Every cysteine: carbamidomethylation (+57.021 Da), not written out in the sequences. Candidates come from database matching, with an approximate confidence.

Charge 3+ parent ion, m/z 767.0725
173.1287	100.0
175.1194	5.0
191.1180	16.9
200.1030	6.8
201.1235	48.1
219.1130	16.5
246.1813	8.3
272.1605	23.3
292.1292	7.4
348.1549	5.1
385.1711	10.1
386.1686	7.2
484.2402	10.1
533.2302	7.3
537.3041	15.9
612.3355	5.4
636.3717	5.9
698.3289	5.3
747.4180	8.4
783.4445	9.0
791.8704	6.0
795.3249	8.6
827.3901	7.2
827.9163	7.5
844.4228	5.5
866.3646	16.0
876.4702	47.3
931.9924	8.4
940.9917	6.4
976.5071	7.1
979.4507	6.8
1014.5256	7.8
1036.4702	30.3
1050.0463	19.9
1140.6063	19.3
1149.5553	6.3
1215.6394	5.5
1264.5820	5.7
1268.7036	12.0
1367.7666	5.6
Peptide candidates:
#1 TVAFEPTGEVKGSNVFVYQVK, 99%
Theoretical neutral mass: 2298.1896 Da | Mass error: +2.6 ppm | Intensity explained: 73% | Bonds covered: 11 of 20 | Protein's organism: Frankia alni | Residues whose order the peaks leave open: T1-V2, P6-E9, G12-V15, Y18-Q19, V20-K21
Ion assignments:
a2: 173.1287
internal AF-CO: 191.1180
b2: 201.1235
internal AF: 219.1130
y2: 246.1813
b3: 272.1605
internal YQ: 292.1292
internal AFE: 348.1549
internal EPTG: 385.1711
internal PTGEV: 484.2402
y4: 537.3041
internal PTGEVK: 612.3355
y5: 636.3717
y6: 783.4445
y16²⁺: 876.4702
y17-H2O²⁺: 931.9924
y17²⁺: 940.9917
y18²⁺: 1014.5256
y19²⁺: 1050.0463
y10: 1140.6063
y11: 1268.7036
y12: 1367.7666

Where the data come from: The sample originates from Frankia alni ACN14a. Conditions of this sample: strain: ACN14a. Proteins were subjected to digestion with trypsin. Tandem mass spectra were obtained on Q Exactive.